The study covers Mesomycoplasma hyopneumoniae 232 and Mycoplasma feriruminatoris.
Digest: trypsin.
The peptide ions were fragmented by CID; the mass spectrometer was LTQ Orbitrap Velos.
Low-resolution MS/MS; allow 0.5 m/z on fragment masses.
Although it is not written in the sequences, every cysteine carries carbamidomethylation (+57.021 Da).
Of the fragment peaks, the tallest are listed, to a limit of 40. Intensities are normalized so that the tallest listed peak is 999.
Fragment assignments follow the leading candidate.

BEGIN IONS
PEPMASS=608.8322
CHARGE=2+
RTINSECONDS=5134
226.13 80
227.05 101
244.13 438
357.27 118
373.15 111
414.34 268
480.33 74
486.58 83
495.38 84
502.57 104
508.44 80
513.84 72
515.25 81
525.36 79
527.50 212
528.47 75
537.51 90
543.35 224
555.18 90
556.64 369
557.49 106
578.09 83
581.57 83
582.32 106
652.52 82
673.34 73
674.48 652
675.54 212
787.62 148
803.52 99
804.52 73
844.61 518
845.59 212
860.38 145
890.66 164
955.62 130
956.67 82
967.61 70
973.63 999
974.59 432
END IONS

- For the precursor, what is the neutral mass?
  With 1.00728 as the proton mass, (m/z − 1.00728) × 2 = 1215.650 Da.

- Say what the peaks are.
  m/z 226.13: b2-H2O
m/z 227.05: b2-NH3
m/z 244.13: b2 or y2
m/z 357.27: y3
m/z 373.15: b3
m/z 414.34: y4
m/z 525.36: b5-H2O
m/z 527.50: y5
m/z 528.47: y5 M+1
m/z 543.35: b5
m/z 673.34: b6-NH3
m/z 674.48: y6
m/z 675.54: y6 M+1
m/z 787.62: y7
m/z 803.52: b7
m/z 844.61: y8
m/z 845.59: y8 M+1
m/z 860.38: b8
m/z 955.62: y9-H2O or b9-H2O
m/z 973.63: y9
m/z 974.59: y9 M+1

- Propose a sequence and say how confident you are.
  {"DQEGLFLGLPK": "99%"}

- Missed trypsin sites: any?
  Zero.

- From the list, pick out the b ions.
  b3, b5, b7 and b8.